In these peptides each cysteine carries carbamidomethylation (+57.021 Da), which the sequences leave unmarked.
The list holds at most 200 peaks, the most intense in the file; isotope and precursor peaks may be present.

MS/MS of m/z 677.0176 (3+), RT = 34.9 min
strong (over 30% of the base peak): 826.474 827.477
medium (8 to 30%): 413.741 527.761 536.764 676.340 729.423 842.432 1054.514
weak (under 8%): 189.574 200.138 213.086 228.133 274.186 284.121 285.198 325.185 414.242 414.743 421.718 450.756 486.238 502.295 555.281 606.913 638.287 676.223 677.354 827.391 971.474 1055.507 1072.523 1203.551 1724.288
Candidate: NLDKGTAAAETMPGGIVEVR, 90%
PTMs: none
Elemental formula: C85H145N25O30S
Intensity explained: 81%
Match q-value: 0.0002
Protein's organism: Mycolicibacterium smegmatis
Precursor neutral mass: 2028.031 Da
Order taken from the database: N1-L2, D3-A9, G14-I16, V17-E18, V19-R20
Interpreted peaks:
  274.186 y2
  502.295 y4
  729.423 y7
  826.474 y8
  413.741 y8^2+
  228.133 b2
  842.432 b9
  421.718 b9^2+
  971.474 b10
  486.238 b10^2+
  1072.523 b11
  536.764 b11^2+
  1203.551 b12
  1054.514 b11-18
  527.761 b11-18^2+
  200.138 a2
  325.185 int(PGGI)
  414.242 y8^2+ iso1
  414.743 y8^2+ iso2
  827.477 y8 iso1

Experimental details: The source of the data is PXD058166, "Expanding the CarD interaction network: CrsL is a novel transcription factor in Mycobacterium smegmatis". Sample from Mycolicibacterium smegmatis. Anti-FLAG M2 resin immunoprecipitation from lysates, elution with 3x FLAG peptide, tryptic digestion; nanoLC on Acclaim PepMap100 50 cm column coupled to Orbitrap Fusion Lumos, label-free. The digestion used trypsin. Data were collected with HCD fragmentation on Orbitrap Fusion Lumos.